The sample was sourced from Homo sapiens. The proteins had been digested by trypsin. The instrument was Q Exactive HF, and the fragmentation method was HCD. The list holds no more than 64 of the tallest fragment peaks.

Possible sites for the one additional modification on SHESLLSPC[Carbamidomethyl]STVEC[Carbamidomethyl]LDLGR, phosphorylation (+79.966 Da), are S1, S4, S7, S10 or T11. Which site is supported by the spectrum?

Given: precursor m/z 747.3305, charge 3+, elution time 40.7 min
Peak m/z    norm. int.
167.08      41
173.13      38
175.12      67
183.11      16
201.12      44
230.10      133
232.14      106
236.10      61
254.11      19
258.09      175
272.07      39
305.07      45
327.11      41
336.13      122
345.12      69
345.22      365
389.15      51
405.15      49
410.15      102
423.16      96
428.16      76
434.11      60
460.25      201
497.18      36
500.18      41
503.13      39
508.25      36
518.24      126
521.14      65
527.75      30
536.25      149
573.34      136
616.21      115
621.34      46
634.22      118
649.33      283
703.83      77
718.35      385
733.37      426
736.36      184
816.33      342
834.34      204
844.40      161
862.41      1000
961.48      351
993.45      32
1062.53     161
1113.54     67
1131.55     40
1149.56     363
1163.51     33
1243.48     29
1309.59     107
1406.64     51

A fit to b2 at 305.07 and b3 at 434.11 is obtained with S1 and not with S4. b3 at 434.11, b4 at 521.14 and b5 at 634.22: consistent with S1, not with S7. What is seen for b5 at 634.22, y10 at 1149.56 and y11 at 1309.59 fits S1 and does not fit S10. Site: S1. Peptide: S[Phospho]HESLLSPC[Carbamidomethyl]STVEC[Carbamidomethyl]LDLGR.

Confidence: near certain
Annotated peaks: 173.13 int(SL-CO) | 175.12 y1 | 183.11 int(SL-H2O) | 201.12 int(SL) | 230.10 int(PC[Carbamidomethyl]-CO) | 232.14 y2 | 258.09 int(PC[Carbamidomethyl]) | 305.07 b2 | 327.11 int(SPC[Carbamidomethyl]-H2O) | 336.13 b3-H3PO4 | 345.12 int(SPC[Carbamidomethyl]) | 345.22 y3 | 389.15 int(VEC[Carbamidomethyl]) | 423.16 b4-H3PO4 | 434.11 b3 | 460.25 y4 | 503.13 b4-H2O | 521.14 b4 | 536.25 b5-H3PO4 | 573.34 y5 | 616.21 b5-H2O | 634.22 b5 | 649.33 b6-H3PO4 | 703.83 y12++ | 733.37 y6 | 736.36 b7-H3PO4 | 816.33 b7-H2O | 834.34 b7 | 844.40 y7-H2O | 862.41 y7 | 961.48 y8 | 993.45 b9-H3PO4 | 1062.53 y9 | 1131.55 y10-H2O | 1149.56 y10 | 1309.59 y11 | 1406.64 y12